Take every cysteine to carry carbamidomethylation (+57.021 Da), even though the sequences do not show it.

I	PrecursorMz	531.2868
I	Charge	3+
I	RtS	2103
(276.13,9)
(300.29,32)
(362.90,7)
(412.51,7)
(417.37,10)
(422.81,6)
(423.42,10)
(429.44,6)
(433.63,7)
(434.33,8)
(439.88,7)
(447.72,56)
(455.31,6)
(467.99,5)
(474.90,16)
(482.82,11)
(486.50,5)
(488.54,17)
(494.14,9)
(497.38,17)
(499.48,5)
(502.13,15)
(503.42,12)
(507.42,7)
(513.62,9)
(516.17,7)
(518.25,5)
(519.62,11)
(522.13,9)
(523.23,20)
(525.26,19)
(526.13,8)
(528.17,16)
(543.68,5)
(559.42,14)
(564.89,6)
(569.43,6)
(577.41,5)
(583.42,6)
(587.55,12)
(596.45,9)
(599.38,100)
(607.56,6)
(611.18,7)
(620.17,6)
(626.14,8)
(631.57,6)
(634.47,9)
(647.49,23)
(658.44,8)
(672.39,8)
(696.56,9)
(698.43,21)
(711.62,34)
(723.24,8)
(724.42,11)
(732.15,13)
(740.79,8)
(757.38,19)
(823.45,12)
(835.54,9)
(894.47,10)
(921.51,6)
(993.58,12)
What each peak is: 276.13: y2 | 599.38: y5 | 300.29: y5++ | 698.43: y6 | 835.54: y7 | 647.49: y11++ | 711.62: y12++ | 474.90: y12+++ | 658.44: b6 | 757.38: b7 | 894.47: b8 | 447.72: b8++ | 993.58: b9 | 497.38: b9++ | 525.26: p-H2O+++
Peptide matches:
#1 AVKTEEVHVPPETR	0.99
Elemental formula: C69H114N20O23 | Calculated mass: 1590.8366 Da | Error: +1.3 ppm | Matched intensity: 48% | Bond coverage: 7 of 13 | Protein: Titin (TTN, A0ABM5EUM0) | Residues: 727-740 | Organism: Pogona vitticeps | Order not shown by the fragments: A1-V2, T4-E6, P10-E12, T13-R14

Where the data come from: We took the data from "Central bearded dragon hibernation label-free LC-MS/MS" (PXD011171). The biological material was derived from Pogona vitticeps. Digestion protease: trypsin. Acquisition instrument: Orbitrap Fusion Lumos. The fragment scans are low resolution (about ±0.5 m/z).